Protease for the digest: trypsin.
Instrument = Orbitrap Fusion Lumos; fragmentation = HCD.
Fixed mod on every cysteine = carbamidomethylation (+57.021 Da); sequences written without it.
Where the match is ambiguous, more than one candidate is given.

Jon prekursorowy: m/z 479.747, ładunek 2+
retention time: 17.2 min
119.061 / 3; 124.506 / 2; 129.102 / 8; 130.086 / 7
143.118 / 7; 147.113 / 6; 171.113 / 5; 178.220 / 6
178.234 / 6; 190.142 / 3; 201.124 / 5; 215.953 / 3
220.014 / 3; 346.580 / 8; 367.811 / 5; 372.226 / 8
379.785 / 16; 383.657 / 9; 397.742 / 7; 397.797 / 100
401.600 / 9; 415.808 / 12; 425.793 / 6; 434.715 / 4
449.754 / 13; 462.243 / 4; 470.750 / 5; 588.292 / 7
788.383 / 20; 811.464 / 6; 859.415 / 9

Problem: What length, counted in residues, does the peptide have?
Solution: Peptide length = 9 residues.

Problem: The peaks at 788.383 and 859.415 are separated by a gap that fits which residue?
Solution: A difference of 71.032 is observed; it matches alanine (A), residue mass 71.037.

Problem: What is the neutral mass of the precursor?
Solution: 957.479 Da [(m/z − 1.00728) × 2].

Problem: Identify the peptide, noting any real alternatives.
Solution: VAAETDPQK (99%)

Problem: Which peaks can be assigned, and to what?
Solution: 129.102 = y1-18, 130.086 = y1-17, 143.118 = a2, 147.113 = y1, 171.113 = b2, 372.226 = y3, 588.292 = y5, 788.383 = y7, 859.415 = y8

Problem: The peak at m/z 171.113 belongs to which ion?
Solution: That's b2 at m/z 171.113, in other words the first 2 residues (VA), charge 1+.

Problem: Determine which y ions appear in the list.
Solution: y1, y3, y5, y7 and y8.